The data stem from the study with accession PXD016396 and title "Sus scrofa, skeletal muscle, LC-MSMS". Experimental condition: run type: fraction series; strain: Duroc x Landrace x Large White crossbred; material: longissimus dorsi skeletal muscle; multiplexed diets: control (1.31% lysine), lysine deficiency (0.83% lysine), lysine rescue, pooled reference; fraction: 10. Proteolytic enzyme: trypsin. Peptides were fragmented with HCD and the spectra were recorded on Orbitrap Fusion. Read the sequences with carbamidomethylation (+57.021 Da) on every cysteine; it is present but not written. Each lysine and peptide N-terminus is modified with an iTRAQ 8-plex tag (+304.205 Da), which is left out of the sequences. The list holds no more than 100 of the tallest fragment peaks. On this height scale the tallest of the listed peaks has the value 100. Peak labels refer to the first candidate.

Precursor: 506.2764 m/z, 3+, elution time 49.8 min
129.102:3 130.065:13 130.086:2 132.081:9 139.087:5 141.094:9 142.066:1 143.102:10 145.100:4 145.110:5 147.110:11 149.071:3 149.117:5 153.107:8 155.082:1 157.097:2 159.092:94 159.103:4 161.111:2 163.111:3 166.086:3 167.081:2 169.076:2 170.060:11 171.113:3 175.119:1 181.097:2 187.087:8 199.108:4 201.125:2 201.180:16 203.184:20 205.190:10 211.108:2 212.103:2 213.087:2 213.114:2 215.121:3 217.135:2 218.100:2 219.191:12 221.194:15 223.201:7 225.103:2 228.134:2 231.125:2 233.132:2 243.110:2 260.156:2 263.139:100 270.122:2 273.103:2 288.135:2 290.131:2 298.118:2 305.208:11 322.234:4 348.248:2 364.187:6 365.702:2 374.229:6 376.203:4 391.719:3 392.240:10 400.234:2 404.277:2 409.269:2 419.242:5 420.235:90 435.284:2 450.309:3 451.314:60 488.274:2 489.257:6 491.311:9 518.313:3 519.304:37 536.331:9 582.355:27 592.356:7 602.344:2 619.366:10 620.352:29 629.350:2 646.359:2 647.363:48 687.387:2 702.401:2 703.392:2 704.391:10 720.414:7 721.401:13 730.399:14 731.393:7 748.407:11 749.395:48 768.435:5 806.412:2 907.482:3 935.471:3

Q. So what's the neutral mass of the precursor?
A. The calculation (m/z − 1.00728) × 3 returns 1515.807 Da.

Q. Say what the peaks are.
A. 159.092 (Imm-W); 376.203 (y(3)-NH3²⁺); 392.240 (b(1)); 451.314 (y(1)); 489.257 (b(2)-H2O); 582.355 (y(2)); 592.356 (a(3)); 602.344 (b(3)-H2O); 620.352 (b(3)); 721.401 (a(4)); 749.395 (b(4)); 768.435 (y(3)); 907.482 (a(5)); 935.471 (b(5))

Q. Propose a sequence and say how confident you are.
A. SDLEWMK
Reliability: 95%

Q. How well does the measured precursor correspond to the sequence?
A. The theoretical value, m/z 506.2812, yields a relative error of -9.4 ppm.

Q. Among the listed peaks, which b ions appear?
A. b1, b3, b4 and b5.

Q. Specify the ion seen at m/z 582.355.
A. The ion observed at m/z 582.355 is y(2). It represents the last 2 residues (MK), charge 1+.